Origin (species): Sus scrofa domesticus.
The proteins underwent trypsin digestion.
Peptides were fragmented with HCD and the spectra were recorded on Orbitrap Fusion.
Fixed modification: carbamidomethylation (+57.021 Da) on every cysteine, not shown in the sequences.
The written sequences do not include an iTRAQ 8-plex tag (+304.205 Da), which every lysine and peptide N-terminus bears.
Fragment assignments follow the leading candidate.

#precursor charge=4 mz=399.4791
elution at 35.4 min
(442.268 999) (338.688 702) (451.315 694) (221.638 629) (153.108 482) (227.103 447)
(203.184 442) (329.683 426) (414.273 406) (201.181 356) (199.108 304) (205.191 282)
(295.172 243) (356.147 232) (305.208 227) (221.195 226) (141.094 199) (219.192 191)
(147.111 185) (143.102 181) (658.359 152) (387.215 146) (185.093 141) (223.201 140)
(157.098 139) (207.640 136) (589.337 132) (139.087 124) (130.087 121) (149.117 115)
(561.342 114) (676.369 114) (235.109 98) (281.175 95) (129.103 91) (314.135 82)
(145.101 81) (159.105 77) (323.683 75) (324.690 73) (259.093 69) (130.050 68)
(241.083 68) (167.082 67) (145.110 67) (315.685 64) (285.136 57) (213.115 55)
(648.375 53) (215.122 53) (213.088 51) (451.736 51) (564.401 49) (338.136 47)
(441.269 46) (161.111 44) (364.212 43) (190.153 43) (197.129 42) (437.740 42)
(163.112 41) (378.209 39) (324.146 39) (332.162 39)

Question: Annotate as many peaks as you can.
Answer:
mz,ion
157.098,internal-SP-CO
167.082,internal-SP-H2O
185.093,internal-SP
199.108,internal-PE-CO
221.638,b1++
227.103,internal-PE
235.109,internal-FS
241.083,internal-EE-H2O
259.093,internal-EE
295.172,b2++
314.135,internal-SPE
329.683,b3-H2O++
332.162,internal-FSP
338.136,internal-PEE-H2O
338.688,b3++
356.147,internal-PEE
378.209,b4-H2O++
387.215,b4++
414.273,a1+
442.268,b1+
451.315,y1+
451.736,b5++
561.342,a2+
564.401,y2+
589.337,b2+
648.375,a3+
658.359,b3-H2O+
676.369,b3+

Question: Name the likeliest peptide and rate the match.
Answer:
- HFSPEELK - very strong

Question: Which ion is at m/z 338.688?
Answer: m/z 338.688 is b3++: the first 3 residues (HFS), charge 2+.